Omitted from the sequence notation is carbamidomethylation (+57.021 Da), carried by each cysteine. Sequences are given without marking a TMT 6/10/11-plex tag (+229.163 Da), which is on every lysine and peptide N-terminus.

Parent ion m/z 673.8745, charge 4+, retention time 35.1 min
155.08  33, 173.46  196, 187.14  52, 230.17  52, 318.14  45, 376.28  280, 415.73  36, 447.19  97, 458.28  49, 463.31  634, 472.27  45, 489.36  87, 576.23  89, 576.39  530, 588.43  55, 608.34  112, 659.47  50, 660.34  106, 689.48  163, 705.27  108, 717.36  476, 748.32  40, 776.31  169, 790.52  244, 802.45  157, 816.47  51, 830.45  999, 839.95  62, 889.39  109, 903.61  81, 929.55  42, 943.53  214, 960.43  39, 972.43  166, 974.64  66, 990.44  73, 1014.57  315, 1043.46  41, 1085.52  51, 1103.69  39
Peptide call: EVSDGIIAPGYEEEALTILSK [99%]
Elemental formula: C115[13C]8H200N24[15N]2O40
Theoretical neutral mass: 2691.4624 Da
Bonds covered: 14 of 20
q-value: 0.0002
Measured neutral mass: 2691.469 Da
Order not fixed by the main ion series: E1-V2, S3-D4, P9-E13
Fragment assignments:
- 155.08: PG internal
- 230.17: cleaved tag
- 318.14: PGY internal
- 376.28: y1
- 447.19: PGYE internal
- 458.28: b2
- 463.31: y2
- 576.23: PGYEE internal
- 576.39: y3
- 660.34: b4
- 689.48: y4
- 705.27: PGYEEE internal
- 717.36: b5
- 790.52: y5
- 802.45: a6
- 830.45: b6
- 839.95: y13++
- 903.61: y6
- 943.53: b7
- 974.64: y7
- 1014.57: b8
- 1103.69: y8

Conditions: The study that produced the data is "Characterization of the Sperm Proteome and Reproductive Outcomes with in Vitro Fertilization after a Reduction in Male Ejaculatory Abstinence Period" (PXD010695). Taxon: Homo sapiens. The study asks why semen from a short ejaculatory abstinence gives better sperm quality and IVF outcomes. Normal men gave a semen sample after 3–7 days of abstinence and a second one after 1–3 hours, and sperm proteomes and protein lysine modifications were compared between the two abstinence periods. Sample details: material: sperm from semen; clinical group: normal. The protease here was trypsin. How were the spectra acquired? On Orbitrap Fusion, using HCD.